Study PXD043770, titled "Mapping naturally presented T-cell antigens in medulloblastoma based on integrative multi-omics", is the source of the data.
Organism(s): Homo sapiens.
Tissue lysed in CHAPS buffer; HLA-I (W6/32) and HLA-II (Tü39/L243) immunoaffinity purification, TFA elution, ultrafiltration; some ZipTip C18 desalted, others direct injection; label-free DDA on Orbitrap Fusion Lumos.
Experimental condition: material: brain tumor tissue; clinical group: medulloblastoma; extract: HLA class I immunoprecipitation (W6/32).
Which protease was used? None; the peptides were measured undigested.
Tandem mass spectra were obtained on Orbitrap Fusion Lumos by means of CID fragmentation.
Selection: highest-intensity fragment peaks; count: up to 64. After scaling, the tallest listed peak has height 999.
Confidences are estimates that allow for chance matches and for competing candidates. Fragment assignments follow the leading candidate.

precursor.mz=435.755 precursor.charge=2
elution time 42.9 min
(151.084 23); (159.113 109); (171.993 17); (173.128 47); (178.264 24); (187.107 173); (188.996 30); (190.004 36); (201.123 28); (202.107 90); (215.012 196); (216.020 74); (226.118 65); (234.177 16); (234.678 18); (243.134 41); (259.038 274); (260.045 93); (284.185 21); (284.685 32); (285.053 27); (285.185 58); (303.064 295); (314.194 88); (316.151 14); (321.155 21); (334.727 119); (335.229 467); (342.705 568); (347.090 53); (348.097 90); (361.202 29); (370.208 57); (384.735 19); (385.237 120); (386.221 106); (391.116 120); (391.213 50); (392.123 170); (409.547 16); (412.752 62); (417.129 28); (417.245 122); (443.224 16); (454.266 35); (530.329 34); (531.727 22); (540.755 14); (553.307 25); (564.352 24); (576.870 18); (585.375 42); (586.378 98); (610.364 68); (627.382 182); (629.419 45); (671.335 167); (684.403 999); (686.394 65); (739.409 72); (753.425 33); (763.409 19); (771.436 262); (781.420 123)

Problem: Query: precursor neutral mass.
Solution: Result 869.495 Da; calc: (m/z − 1.00728) × 2.

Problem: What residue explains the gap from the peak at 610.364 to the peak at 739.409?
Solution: Peak-to-peak difference 129.045; matches glutamate (E), residue mass 129.043.

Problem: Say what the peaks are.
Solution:
* 417.245 = y_3 +REL
* 530.329 = y_4 +L
* 627.382 = y_5 +P
* 314.194 = y_5(2+)
* 684.403 = y_6 +G
* 342.705 = y_6(2+)
* 771.436 = y_7 +S
* 386.221 = y_7(2+)
* 187.107 = b_2 +VS
* 454.266 = b_5 +GPL
* 610.364 = b_6 +R
* 739.409 = b_7 +E
* 370.208 = b_7(2+)
* 243.134 = y_2-H2O
* 753.425 = y_7-H2O
* 226.118 = b_3-H2O
* 361.202 = b_7-H2O(2+)
* 159.113 = a_2

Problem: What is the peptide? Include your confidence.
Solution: VSGPLREL
Probability: 0.99

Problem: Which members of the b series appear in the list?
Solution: b2, b5, b6 and b7.